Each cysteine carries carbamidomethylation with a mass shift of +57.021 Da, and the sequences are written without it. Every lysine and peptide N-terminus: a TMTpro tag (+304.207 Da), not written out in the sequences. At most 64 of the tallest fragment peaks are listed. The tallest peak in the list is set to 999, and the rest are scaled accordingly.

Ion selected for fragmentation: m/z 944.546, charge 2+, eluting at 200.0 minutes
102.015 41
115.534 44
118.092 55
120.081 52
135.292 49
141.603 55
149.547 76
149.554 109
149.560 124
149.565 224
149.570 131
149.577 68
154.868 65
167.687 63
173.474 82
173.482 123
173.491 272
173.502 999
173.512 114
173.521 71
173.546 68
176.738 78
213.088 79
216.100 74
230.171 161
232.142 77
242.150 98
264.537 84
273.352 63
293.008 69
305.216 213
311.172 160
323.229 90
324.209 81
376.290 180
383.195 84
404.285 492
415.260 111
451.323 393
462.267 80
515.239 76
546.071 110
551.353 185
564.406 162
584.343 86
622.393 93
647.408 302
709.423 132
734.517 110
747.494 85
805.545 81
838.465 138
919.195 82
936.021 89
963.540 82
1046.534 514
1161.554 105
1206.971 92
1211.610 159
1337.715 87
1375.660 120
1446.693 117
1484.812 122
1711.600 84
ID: VFASEMNAGIIK
P(correct): 99%
Formula: C73[13C]14H144N16[15N]4O23S; Cleavages seen: 10 of 11; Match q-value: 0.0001; Observed mass: 1887.077 Da; Residues whose order the peaks leave open: M6-N7
Explained peaks: b1 at 404.285; y1 at 451.323; intact tag at 305.216; b2 at 551.353; a1 at 376.290; y2 at 564.406; b9 at 1211.610; b5 at 838.465; b4 at 709.423; y11 at 1484.812; y4 at 734.517; internal-AGI at 242.150; b3 at 622.393; y5 at 805.545; immonium F at 120.081

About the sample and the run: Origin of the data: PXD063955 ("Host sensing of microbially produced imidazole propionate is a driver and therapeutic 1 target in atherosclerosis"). Sample from Mus musculus. enzyme=trypsin. Fragmentation: HCD; instrument: Orbitrap Fusion.